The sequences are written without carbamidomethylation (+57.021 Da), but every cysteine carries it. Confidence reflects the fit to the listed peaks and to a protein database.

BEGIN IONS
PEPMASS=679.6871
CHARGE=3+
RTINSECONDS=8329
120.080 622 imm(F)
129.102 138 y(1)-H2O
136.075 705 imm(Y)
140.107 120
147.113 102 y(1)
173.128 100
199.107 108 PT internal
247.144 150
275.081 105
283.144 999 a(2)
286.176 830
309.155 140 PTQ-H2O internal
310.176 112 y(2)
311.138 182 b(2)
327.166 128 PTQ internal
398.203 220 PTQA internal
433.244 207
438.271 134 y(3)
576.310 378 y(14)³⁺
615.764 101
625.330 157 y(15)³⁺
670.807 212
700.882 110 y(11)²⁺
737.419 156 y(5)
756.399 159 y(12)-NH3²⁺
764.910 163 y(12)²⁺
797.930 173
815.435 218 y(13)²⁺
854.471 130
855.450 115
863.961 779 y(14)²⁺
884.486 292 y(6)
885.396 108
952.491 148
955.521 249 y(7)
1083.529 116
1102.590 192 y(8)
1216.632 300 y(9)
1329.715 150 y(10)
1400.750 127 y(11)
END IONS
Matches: {"YFPTQALNFAFK[+56.0262]DKYK": "85%"}
Chemical formula: C100H141N21O25
Monoisotopic mass: 2036.0407 Da
Bonds covered: 14 of 15
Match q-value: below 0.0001
Stretches of unproven order: K12-D13

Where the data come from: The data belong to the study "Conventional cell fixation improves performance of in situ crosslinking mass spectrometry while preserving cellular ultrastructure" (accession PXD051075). The study's record names Escherichia coli and Homo sapiens. Sample details: strain: A549; material: cells; treatment: 4% formaldehyde fixation; dose: 1 mM labeling reagent; time: 30 min labeling; medium: Ham's F-12K with 10% FBS. Proteins were subjected to digestion with trypsin. Fragmentation was carried out by HCD, with Orbitrap Eclipse as the instrument.